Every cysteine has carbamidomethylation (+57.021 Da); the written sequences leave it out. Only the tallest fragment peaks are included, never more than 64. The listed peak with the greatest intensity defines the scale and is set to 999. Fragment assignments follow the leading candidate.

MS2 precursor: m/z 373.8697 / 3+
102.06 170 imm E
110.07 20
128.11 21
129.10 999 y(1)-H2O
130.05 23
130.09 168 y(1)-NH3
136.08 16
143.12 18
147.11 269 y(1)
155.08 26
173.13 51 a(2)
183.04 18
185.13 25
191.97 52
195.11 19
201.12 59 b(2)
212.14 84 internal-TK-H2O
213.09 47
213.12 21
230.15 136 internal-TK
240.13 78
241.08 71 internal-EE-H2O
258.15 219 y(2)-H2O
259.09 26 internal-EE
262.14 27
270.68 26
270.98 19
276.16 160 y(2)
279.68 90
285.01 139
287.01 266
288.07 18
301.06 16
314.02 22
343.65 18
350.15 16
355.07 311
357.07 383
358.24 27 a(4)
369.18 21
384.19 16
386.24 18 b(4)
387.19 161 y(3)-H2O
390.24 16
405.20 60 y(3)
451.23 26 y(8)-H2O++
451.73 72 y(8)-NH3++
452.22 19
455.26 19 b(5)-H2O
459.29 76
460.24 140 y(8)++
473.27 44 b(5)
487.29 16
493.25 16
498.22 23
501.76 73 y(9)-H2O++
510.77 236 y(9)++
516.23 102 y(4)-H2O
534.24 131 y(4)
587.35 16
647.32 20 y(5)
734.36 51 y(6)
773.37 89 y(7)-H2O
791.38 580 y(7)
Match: VTKGSLEEEK (confidence 99%)
Modified residues: none
Calculated mass: 1118.5819 Da
Error: +4.8 ppm
Bond coverage: 9 of 9
Protein's organism: Homo sapiens

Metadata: The biological source of the sample is Homo sapiens. Sample details: material: colorectal tissue, microdissected cells (FFPE); clinical group: cancer. The digesting enzyme was trypsin. Spectra were acquired by HCD fragmentation.